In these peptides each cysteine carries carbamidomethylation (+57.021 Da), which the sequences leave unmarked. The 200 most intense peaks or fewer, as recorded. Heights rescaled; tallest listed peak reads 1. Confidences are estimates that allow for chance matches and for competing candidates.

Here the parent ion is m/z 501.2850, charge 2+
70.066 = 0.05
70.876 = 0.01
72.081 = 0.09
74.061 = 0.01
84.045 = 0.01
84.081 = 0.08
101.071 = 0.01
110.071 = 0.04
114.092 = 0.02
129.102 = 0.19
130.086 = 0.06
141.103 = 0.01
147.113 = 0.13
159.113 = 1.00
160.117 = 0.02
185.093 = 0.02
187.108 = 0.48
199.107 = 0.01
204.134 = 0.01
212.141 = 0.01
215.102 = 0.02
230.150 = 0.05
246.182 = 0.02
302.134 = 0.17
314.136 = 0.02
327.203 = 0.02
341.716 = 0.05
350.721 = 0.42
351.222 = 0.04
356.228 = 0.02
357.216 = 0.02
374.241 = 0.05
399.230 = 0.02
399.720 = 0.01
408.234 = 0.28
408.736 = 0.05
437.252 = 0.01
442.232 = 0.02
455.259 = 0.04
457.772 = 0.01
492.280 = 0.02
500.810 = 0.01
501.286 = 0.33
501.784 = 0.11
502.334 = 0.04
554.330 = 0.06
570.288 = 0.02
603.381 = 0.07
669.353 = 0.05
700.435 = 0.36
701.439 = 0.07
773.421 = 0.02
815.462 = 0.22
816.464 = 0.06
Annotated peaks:
m/z 147.11: y1 +K
m/z 246.18: y2 +V
m/z 374.24: y3 +Q
m/z 603.38: y5 +TK
m/z 700.44: y6 +P
m/z 350.72: y6(2+)
m/z 815.46: y7 +D
m/z 408.23: y7(2+)
m/z 457.77: y8(2+) +V
m/z 187.11: b2 +SV
m/z 302.13: b3 +D
m/z 129.10: y1-18
m/z 130.09: y1-17
m/z 356.23: y3-18
m/z 357.22: y3-17
m/z 341.72: y6-18(2+)
m/z 399.23: y7-18(2+)
m/z 399.72: y7-17(2+)
m/z 159.11: a2
m/z 492.28: prec-18(2+)
m/z 501.29: prec(2+)
m/z 199.11: int(PT)
m/z 212.14: int(TK-18)
m/z 215.10: int(VD)
m/z 230.15: int(TK)
m/z 314.14: int(DPT)
m/z 327.20: int(PTK)
m/z 442.23: int(DPTK)
m/z 455.26: int(PTKQ)
m/z 554.33: int(PTKQV)
m/z 70.07: immonium P
m/z 72.08: immonium V
m/z 74.06: immonium T
m/z 84.05: immonium Q-17
m/z 84.08: immonium K-17
m/z 101.07: immonium Q
m/z 160.12: a2 iso1
m/z 351.22: y6(2+) iso1
m/z 408.74: y7(2+) iso1
m/z 501.78: prec(2+) iso1
m/z 701.44: y6 iso1
m/z 816.46: y7 iso1
Top candidate: SVDPTKQVK
Estimated confidence: 99%
Modifications: none | Matched intensity: 95% | Bond coverage: 7 of 8 | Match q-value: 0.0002 | Measured neutral mass: 1000.555 Da | Order not fixed by the main ion series: T5-K6

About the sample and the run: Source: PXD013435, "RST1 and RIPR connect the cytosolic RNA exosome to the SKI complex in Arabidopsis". The sample was obtained from Arabidopsis thaliana. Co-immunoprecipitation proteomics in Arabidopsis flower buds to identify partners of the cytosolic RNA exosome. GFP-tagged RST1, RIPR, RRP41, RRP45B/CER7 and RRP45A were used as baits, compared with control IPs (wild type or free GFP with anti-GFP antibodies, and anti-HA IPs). Recorded for this sample: strain: Col-0; material: flower buds. The peptides come from proteins digested with trypsin. The peptides were measured on Q Exactive.